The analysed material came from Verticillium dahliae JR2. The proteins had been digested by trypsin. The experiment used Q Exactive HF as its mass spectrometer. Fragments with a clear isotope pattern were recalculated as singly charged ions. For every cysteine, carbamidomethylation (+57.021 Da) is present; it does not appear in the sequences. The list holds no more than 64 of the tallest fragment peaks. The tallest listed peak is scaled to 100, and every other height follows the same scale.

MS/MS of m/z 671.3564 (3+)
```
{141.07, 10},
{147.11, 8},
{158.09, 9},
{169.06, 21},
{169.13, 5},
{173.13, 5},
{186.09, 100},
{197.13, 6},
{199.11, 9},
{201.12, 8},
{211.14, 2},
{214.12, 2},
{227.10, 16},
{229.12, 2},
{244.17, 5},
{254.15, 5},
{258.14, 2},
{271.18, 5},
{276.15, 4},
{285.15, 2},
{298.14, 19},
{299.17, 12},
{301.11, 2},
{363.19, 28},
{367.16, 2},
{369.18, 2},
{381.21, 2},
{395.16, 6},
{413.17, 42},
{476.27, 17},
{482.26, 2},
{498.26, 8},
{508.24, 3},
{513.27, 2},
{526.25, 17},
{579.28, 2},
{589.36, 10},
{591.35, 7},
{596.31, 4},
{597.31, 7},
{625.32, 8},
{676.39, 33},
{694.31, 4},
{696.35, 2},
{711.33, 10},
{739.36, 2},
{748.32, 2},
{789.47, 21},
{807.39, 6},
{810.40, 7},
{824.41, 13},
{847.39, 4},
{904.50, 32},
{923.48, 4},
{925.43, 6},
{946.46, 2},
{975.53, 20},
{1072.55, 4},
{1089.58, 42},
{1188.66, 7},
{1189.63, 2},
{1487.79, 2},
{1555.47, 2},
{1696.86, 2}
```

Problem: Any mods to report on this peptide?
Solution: No, none.

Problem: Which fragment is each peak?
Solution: y1 147.11, y2 276.15, y3 363.19, y4 476.27, y5 589.36, y6 676.39, y7 789.47, y8 904.50, y9 975.53, y10 1089.58, y11 1188.66, y14 1487.79, b2 186.09, b3 299.17, b6 596.31, b7 711.33, b8 824.41, b9 923.48, y2-H2O 258.14, y10-NH3 1072.55, y16-NH3 1696.86, b2-NH3 169.06, b5-NH3 508.24, b6-NH3 579.28, b7-NH3 694.31, b8-NH3 807.39, a2 158.09, a3 271.18, LS-CO internal 173.13, PE-CO internal 199.11, LS internal 201.12, IP internal 211.14, VN internal 214.12, PE internal 227.10, DL internal 229.12, VNA internal 285.15, PEA internal 298.14, NAD internal 301.11, PEAD internal 413.17, PEADL internal 526.25, PEADLV internal 625.32

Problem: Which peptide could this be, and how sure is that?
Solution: ANIPEADLVNADLSLLSEK
How sure: 99%